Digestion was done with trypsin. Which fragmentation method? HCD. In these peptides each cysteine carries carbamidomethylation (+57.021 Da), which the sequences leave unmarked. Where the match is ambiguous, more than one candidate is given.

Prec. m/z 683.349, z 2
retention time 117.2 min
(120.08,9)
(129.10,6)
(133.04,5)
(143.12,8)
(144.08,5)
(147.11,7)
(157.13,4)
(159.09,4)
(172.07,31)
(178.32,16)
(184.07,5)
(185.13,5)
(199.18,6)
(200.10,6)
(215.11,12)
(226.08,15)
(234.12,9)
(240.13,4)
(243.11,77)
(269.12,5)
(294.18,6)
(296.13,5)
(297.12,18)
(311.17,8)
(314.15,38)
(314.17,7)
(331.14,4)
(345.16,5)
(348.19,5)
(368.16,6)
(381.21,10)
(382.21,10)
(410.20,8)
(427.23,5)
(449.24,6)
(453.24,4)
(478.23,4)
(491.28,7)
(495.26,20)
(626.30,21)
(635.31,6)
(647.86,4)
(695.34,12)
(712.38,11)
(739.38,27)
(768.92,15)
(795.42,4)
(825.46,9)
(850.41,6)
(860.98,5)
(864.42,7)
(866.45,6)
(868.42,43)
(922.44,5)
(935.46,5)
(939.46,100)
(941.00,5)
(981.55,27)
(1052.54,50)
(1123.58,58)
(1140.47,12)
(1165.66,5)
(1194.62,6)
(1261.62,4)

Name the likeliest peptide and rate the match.
NGAALAELMNSFK, probable, 90%

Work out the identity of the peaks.
120.08: imm. F, 129.10: y1-18, 144.08: a2, 147.11: y1, 157.13: AL-28 internal, 172.07: b2, 185.13: AL internal, 200.10: GAA internal, 215.11: a3, 226.08: b3-17, 243.11: b3, 294.18: y2, 296.13: b4-18, 297.12: b4-17, 314.15: b4, 314.17: LAE internal, 381.21: y3, 410.20: b5-17, 427.23: b5, 478.23: y4-17, 495.26: y4, 626.30: y5, 739.38: y6, 850.41: y7-18, 868.42: y7, 922.44: y8-17, 939.46: y8, 1052.54: y9, 1123.58: y10, 1194.62: y11
Probable second peptide in the scan: NFNWAHLDIAGTAWTSGGK/3 at m/z 682.67, with 348.19: y4, 449.24: y5, 635.31: y6, 864.42: y9, 935.46: y10